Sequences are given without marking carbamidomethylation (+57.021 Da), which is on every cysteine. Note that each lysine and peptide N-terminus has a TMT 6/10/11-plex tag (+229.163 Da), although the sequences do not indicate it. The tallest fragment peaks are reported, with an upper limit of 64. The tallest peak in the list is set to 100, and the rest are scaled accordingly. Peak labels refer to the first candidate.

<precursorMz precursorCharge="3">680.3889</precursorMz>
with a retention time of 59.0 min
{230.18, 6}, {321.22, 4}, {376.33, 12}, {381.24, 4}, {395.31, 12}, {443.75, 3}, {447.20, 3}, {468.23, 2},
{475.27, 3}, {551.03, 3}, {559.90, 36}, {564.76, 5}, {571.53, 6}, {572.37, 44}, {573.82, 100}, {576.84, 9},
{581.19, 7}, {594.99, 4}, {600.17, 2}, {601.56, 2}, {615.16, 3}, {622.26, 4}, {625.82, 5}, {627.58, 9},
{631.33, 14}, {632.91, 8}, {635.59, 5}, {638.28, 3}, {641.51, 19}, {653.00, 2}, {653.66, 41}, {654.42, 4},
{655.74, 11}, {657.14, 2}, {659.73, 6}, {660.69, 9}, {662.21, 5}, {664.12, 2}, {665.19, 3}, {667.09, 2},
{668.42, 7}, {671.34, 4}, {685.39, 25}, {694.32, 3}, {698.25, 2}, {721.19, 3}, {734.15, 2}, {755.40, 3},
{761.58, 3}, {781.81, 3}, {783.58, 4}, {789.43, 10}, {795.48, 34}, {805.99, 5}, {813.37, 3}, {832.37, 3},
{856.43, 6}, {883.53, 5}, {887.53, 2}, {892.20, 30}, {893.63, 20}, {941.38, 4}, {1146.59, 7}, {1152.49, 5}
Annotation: 321.22 [y4-H3PO4++] | 376.33 [y1+] | 395.31 [b3++] | 447.20 [y6++] | 475.27 [y2+] | 572.37 [y3+] | 573.82 [b6++] | 576.84 [y9-H3PO4++] | 625.82 [y9++] | 641.51 [y4-H3PO4+] | 685.39 [b9-H3PO4++] | 734.15 [b10-H3PO4++] | 755.40 [y10-H3PO4++] | 761.58 [a3+] | 789.43 [b3+] | 795.48 [y10-H2O++ or y6-H3PO4+] | 805.99 [y11-H3PO4++] | 893.63 [y6+] | 1146.59 [b6+]
Possible identities:
* TTKPPYPGS(ph)PVK, 99%
Modified residues: phosphorylation on S9 | Theoretical neutral mass: 2038.1473 Da | Mass error: -1.2 ppm | Matched intensity: 52% | Bond coverage: 5 of 11 | Protein match: MAP7 domain-containing protein 2 (MAP7D2, Q96T17) | Species: Homo sapiens

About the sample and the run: The sample derives from Homo sapiens. Recorded for this sample: strain: HEK293T; material: cells; extract: phosphopeptide enrichment (Fe-NTA); fraction: 1. Digestion protease: trypsin. Peptides were fragmented with CID and the spectra were recorded on Orbitrap Fusion Lumos. The fragment scans are low resolution (about ±0.5 m/z).